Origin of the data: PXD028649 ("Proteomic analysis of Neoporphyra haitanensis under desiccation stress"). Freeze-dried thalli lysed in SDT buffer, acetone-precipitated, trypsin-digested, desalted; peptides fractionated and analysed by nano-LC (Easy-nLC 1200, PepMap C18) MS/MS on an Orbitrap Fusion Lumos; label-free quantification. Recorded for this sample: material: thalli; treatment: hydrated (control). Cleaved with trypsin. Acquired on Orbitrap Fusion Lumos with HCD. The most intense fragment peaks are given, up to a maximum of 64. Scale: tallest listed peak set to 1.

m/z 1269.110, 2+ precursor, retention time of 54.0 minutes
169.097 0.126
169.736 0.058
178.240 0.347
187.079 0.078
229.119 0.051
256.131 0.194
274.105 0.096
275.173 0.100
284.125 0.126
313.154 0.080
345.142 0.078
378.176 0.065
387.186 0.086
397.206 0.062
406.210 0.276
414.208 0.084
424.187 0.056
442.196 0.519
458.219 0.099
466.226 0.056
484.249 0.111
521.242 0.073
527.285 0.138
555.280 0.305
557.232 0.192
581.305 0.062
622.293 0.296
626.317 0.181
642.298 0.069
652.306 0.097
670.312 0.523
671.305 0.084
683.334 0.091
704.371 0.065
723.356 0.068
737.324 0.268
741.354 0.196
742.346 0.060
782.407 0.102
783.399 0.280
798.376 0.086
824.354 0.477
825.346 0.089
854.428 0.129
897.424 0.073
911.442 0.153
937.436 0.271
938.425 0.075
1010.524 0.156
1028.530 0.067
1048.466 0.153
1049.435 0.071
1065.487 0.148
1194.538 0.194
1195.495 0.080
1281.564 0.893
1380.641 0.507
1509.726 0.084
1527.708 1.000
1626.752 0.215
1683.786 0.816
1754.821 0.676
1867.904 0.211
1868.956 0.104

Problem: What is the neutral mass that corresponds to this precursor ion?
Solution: Using (m/z − 1.00728) × 2, the mass is 2536.205 Da.

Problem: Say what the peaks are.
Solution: 275.173 (y3 +GAK), 406.210 (y4 +M), 521.242 (y5 +D), 622.293 (y6 +T), 737.324 (y7 +D), 824.354 (y8 +S), 937.436 (y9 +L), 1065.487 (y10 +Q), 1194.538 (y11 +E), 1281.564 (y12 +S), 1380.641 (y13 +V), 1527.708 (y14 +F), 1626.752 (y15 +V), 1683.786 (y16 +G), 1754.821 (y17 +A), 1867.904 (y18 +I), 229.119 (b2 +ID), 397.206 (b4 +PA), 484.249 (b5 +S), 670.312 (b7 +GE), 783.399 (b8 +I), 854.428 (b9 +A), 911.442 (b10 +G), 1010.524 (b11 +V), 1048.466 (y10-NH3), 1509.726 (y14-H2O), 466.226 (b5-H2O), 652.306 (b7-H2O), 169.097 (PA internal), 256.131 (PAS internal), 274.105 (SGE internal), 284.125 (DPA internal), 313.154 (PASG internal), 345.142 (SEQ internal), 387.186 (SGEI internal), 442.196 (PASGE internal), 555.280 (PASGEI internal)

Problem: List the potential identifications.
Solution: IDPASGEIAGVFVSEQLSDTDMGAK
Certainty: 99%

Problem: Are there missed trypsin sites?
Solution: No missed cleavages.

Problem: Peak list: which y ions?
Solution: y3, y4, y5, y6, y7, y8, y9, y10, y11, y12, y13, y14, y15, y16, y17 and y18.

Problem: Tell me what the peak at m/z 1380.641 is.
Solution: mz=1380.641; ion=y13; description=the last 13 residues (VSEQLSDTDMGAK), charge 1+